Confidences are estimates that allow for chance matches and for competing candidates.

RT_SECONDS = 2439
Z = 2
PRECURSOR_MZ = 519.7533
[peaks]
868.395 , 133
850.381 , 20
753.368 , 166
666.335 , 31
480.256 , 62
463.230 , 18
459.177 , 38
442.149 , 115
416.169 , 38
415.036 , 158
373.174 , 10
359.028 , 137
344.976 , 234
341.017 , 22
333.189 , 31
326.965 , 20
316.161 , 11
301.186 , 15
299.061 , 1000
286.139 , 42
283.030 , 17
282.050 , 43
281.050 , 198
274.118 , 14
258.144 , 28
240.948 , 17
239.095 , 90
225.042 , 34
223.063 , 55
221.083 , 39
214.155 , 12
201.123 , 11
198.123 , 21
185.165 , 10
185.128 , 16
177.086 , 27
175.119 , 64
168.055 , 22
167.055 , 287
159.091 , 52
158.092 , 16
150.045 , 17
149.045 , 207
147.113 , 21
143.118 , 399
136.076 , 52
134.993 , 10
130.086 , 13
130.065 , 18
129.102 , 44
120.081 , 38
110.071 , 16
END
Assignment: (cam)-IDSWFGTR - 0.90
Modifications: carbamidomethylation on the N-terminus
Elemental formula: C47H67N13O14
Bonds covered: 6 of 7
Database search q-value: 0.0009
Residues the ladder does not order: G6-T7
Peak annotations: 175.119: y1 +R; 333.189: y3 +GT; 480.256: y4 +F; 666.335: y5 +W; 753.368: y6 +S; 868.395: y7 +D; 286.139: b2 +(cam)-ID; 373.174: b3 +S; 158.092: y1-NH3; 316.161: y3-NH3; 463.230: y4-NH3; 850.381: y7-H2O; 143.118: a1; 258.144: a2; 120.081: Imm-F; 159.091: Imm-W

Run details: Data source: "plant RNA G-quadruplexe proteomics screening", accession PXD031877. Taxonomy: Arabidopsis thaliana. Proteomics screen to find RNA G-quadruplex (rG4) binding proteins in Arabidopsis thaliana. Biotinylated rG4 bait or single-stranded RNA (for comparison) was used to pull down proteins from seedling lysate, with two biological repeats per bait. The sample: material: 7-day-old seedling lysate. The sample was digested using trypsin. Run on Q Exactive HF-X.